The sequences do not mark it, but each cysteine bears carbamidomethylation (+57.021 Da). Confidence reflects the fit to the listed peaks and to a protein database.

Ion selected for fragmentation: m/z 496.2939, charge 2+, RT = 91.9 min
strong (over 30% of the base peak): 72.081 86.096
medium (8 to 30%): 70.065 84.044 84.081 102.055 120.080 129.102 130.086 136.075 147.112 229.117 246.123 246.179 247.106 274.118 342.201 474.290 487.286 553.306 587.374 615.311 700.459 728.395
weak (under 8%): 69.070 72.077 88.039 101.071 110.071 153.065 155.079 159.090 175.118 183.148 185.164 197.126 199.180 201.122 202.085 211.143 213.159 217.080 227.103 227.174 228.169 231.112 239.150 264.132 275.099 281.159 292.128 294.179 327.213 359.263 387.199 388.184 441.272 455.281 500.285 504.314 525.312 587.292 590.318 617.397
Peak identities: [(72.081, "V immonium"), (84.044, "Q-NH3 immonium"), (84.081, "K-NH3 immonium"), (86.096, "L/I immonium"), (88.039, "D immonium"), (101.071, "a(1)"), (129.102, "y(1)-H2O"), (130.086, "y(1)-NH3"), (136.075, "Y immonium"), (147.112, "y(1)"), (185.164, "int IV-CO"), (199.180, "int IL-CO"), (201.122, "int LD-CO"), (213.159, "int IV"), (227.174, "int IL"), (228.169, "y(2)-H2O"), (229.117, "int LD"), (246.179, "y(2)"), (264.132, "a(2)"), (274.118, "b(2)-H2O"), (275.099, "b(2)-NH3"), (292.128, "b(2)"), (342.201, "int ILD"), (359.263, "y(3)"), (387.199, "b(3)-H2O"), (388.184, "b(3)-NH3"), (441.272, "int LDIV"), (455.281, "int ILDI"), (474.290, "y(4)"), (487.286, "precursor-H2O++"), (500.285, "b(4)-H2O"), (587.374, "y(5)"), (615.311, "b(5)-H2O"), (700.459, "y(6)"), (728.395, "b(6)-H2O")]
Assignment: QYILDIVK (99%)
Modifications: none
Elemental formula: C47H78N10O13
Mass error: -1.7 ppm
Explained intensity: 76%
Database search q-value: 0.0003

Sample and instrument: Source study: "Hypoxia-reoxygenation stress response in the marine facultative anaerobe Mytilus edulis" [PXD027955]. Taxon: Mytilus edulis. Sample details: material: digestive gland mitochondria; extract: phosphoprotein enrichment; treatment: normoxic control. Digested with trypsin. MS/MS acquired on Q Exactive.